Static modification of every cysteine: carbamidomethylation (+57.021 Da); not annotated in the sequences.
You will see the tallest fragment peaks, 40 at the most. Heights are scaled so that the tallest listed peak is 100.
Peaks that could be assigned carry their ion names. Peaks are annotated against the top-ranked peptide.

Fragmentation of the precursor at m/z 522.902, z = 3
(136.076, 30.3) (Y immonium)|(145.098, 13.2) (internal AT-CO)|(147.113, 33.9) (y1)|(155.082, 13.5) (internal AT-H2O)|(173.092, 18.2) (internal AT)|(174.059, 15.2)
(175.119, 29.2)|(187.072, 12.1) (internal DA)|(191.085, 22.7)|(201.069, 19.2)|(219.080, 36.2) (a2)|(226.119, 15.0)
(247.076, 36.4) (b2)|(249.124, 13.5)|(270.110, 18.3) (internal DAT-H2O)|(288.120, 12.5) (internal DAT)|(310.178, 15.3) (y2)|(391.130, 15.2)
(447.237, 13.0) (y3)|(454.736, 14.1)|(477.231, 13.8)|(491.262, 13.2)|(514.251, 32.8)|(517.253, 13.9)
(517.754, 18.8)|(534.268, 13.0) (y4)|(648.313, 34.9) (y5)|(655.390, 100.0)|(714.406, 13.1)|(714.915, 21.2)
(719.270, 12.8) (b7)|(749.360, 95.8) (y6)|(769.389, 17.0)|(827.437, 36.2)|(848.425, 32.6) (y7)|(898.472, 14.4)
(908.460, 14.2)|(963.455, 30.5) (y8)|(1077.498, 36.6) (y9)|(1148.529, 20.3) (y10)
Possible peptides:
1. MDATANDVTNSHYK - very high, 99%
PTMs: none
Formula: C64H99N19O25S
Monoisotopic mass: 1565.6780 Da
Matched intensity: 54%
Cleavages seen: 11 of 13
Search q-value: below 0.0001
Protein: Protein disulfide-isomerase A4 (PDIA4, A0A6J2BJE6)
Residues: 578-591
Measured neutral mass: 1565.684 Da

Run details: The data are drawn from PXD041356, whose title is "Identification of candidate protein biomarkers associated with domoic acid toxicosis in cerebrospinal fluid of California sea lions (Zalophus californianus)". Sample: Zalophus californianus. Proteins were subjected to digestion with trypsin. The instrument in this experiment was Orbitrap Fusion Lumos.